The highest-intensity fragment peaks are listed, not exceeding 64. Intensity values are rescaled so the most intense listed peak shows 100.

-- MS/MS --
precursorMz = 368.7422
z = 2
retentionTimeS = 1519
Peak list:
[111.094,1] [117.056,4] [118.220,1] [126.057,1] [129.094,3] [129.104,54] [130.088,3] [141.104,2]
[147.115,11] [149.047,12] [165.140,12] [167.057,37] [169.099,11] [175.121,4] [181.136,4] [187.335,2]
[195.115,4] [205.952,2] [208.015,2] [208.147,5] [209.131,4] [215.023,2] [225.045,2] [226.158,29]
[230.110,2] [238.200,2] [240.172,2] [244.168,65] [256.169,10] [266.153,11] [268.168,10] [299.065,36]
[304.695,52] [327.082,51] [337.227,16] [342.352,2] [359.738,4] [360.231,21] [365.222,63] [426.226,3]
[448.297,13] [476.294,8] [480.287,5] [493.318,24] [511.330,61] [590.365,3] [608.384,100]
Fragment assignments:
- y1-H2O, 129.104
- y1-NH3, 130.088
- PA-CO internal, 141.104
- y1, 147.115
- PA internal, 169.099
- PP internal, 195.115
- b2-H2O, 208.147
- b2-NH3, 209.131
- b2, 226.158
- y2, 244.168
- y5++, 256.169
- PPA internal, 266.153
- PAV internal, 268.168
- y6++, 304.695
- precursor-H2O++, 359.738
- precursor-NH3++, 360.231
- PPAV internal, 365.222
- b5-NH3, 476.294
- b5, 493.318
- y5, 511.330
- y6, 608.384
Peptide call: KPPAVPK [0.85]
Mods: none
Calculated monoisotopic mass: 735.4643 Da
Precursor error: +7.5 ppm
Share of listed intensity explained: 71%
Measured neutral mass: 735.470 Da
Residues the ladder does not order: P3-V5

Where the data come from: The sample was obtained from Homo sapiens. Digestion enzyme: trypsin. The spectra were recorded with HCD fragmentation.